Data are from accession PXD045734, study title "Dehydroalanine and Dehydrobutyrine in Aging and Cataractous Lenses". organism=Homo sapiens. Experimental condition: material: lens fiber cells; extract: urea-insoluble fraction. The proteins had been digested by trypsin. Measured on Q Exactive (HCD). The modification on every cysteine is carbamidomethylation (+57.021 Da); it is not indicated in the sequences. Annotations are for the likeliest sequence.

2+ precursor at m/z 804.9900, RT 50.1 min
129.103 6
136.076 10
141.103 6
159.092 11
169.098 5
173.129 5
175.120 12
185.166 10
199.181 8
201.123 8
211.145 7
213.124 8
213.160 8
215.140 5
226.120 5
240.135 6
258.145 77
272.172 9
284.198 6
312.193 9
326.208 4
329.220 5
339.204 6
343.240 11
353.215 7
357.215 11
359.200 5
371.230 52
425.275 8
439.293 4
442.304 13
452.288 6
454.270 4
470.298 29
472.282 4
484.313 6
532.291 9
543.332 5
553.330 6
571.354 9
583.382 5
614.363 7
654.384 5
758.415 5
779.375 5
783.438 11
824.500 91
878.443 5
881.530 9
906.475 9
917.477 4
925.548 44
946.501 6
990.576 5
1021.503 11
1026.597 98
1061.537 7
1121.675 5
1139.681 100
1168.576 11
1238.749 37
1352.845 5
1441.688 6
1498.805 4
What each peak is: 175.120 = y1; 272.172 = y2; 614.363 = y6; 824.500 = y8; 925.548 = y9; 1026.597 = y10; 1139.681 = y11; 1238.749 = y12; 258.145 = b3; 371.230 = b4; 470.298 = b5; 583.382 = b6; 454.270 = y9-H2O++; 1121.675 = y11-H2O; 240.135 = b3-H2O; 353.215 = b4-H2O; 452.288 = b5-H2O; 442.304 = a5; 141.103 = internal AP-CO; 169.098 = internal AP; 173.129 = internal SL-CO; 185.166 = internal LV-CO; 201.123 = internal SL; 211.145 = internal PL; 213.160 = internal LV; 215.140 = internal LT; 284.198 = internal GLL; 312.193 = internal TPL
What it could be:
1) SGLLVLTTPLASLAPR (prob. 0.99)
Formula: C73H129N19O21
Mass error: +2.7 ppm
Bonds covered: 9 of 15
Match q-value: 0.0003
Precursor neutral mass: 1607.965 Da